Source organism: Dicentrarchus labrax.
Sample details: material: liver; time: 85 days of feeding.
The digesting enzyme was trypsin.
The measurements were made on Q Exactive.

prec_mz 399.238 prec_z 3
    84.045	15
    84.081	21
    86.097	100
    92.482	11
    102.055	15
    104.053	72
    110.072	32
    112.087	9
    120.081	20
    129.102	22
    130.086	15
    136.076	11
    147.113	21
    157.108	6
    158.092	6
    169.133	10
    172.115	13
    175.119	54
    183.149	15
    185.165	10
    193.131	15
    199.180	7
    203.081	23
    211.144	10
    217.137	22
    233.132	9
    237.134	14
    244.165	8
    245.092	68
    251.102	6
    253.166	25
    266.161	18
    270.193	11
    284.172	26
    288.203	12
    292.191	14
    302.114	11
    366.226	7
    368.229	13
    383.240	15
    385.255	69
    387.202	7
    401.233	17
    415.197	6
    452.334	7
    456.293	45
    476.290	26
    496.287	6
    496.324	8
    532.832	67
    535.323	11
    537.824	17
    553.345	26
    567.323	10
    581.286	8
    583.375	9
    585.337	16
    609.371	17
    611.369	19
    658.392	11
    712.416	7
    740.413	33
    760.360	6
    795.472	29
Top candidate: MLRPLEAPLR
Certainty: 0.99
Modified residues: none
Molecular formula: C53H94N16O13S
Theoretical neutral mass: 1194.6907 Da
Share of listed intensity explained: 56%
Backbone bonds with an ion: 8 of 9
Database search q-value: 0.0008
Precursor neutral mass: 1194.692 Da
Stretches of unproven order: P4-L5
Explained peaks:
    84.045	15 immonium E-H2O
    84.081	21 n/a
    86.097	100 immonium L/I
    92.482	11 n/a
    102.055	15 immonium E
    104.053	72 immonium M
    110.072	32 n/a
    112.087	9 immonium R-NH3
    120.081	20 n/a
    129.102	22 n/a
    130.086	15 n/a
    136.076	11 n/a
    147.113	21 n/a
    157.108	6 y1-H2O
    158.092	6 y1-NH3
    169.133	10 n/a
    172.115	13 n/a
    175.119	54 y1
    183.149	15 int(PL-CO)
    185.165	10 n/a
    193.131	15 y3++
    199.180	7 n/a
    203.081	23 n/a
    211.144	10 int(PL)
    217.137	22 a2
    233.132	9 n/a
    237.134	14 n/a
    244.165	8 n/a
    245.092	68 n/a
    251.102	6 n/a
    253.166	25 n/a
    266.161	18 n/a
    270.193	11 y2-H2O
    284.172	26 n/a
    288.203	12 y2
    292.191	14 n/a
    302.114	11 n/a
    366.226	7 n/a
    368.229	13 y3-NH3
    383.240	15 n/a
    385.255	69 y3
    387.202	7 n/a
    401.233	17 b3
    415.197	6 n/a
    452.334	7 n/a
    456.293	45 y4
    476.290	26 y8++
    496.287	6 int(RPLE)
    496.324	8 n/a
    532.832	67 y9++
    535.323	11 n/a
    537.824	17 n/a
    553.345	26 n/a
    567.323	10 y5-H2O
    581.286	8 n/a
    583.375	9 a5
    585.337	16 y5
    609.371	17 n/a
    611.369	19 b5
    658.392	11 n/a
    712.416	7 a6
    740.413	33 b6
    760.360	6 n/a
    795.472	29 y7